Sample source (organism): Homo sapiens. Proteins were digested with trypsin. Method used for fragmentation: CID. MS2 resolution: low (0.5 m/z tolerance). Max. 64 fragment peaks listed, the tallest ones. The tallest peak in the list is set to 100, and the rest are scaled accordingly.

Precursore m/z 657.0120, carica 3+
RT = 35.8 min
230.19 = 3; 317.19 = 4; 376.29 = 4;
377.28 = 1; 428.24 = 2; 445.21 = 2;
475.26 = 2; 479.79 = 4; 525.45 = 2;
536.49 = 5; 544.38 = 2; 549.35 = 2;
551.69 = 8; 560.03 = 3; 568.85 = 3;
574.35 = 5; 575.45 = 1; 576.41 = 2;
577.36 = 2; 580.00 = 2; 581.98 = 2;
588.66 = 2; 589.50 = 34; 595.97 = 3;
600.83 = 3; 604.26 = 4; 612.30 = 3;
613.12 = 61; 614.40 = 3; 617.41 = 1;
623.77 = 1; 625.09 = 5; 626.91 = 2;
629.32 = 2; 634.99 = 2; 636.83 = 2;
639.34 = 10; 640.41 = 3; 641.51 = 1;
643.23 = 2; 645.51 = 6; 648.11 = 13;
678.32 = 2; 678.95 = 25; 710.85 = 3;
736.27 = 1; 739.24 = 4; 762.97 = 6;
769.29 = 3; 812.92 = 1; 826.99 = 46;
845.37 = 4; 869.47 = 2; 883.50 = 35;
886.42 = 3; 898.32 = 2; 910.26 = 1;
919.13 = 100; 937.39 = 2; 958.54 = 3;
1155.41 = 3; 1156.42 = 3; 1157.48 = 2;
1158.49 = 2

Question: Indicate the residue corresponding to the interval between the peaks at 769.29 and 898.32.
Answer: The two peaks differ by 129.03; this matches glutamate (E), residue mass 129.04.

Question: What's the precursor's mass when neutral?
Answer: 1968.014 Da, found by subtracting 1.00728 from the m/z and multiplying the difference by 3.

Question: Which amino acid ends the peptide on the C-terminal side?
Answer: Asparagine (N).

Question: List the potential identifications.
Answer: [+229.1629]-NENEEILERPAQLAN, confident

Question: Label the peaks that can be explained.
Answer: 317.19 = y3, 428.24 = y4-NH3, 536.49 = b7 2+, 600.83 = b8 2+, 613.12 = y6, 678.95 = b9 2+, 762.97 = b11 2+, 769.29 = y7, 826.99 = b12 2+, 845.37 = b5, 883.50 = b13 2+, 898.32 = y8, 919.13 = b14 2+, 958.54 = b6